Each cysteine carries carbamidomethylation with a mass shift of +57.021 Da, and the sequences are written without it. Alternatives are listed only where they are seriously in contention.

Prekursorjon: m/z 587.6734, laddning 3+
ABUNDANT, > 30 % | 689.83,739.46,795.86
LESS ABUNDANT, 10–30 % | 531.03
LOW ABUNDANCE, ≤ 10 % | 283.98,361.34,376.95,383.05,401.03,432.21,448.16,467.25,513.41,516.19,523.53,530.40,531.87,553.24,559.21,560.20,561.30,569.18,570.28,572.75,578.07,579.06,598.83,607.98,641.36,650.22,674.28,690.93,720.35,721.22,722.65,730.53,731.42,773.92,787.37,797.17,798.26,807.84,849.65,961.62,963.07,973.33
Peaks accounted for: {"b3": 283.98, "y14 3+": 531.03, "y11 2+": 641.36, "y6": 674.28, "y12 2+": 689.83, "y13 2+": 739.46, "y14 2+": 795.86}
Rank 1: GLIVPHIGWNALEITK [0.99]
Mods: none; Monoisotopic mass: 1759.9985 Da; Precursor mass error: -0.1 ppm; Share of listed intensity explained: 74%; Bond coverage: 5 of 15; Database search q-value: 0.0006; Order taken from the database: G1-L2, H6-N10, A11-K16

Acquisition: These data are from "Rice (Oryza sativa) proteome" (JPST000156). Sample from Oryza sativa. Sample conditions: material: undifferentiated cultured cells; extract: tryptic digest. Peptides were produced with trypsin as the protease. Spectra from LTQ Orbitrap. Fragments were measured at unit resolution, so match them within 0.5 m/z.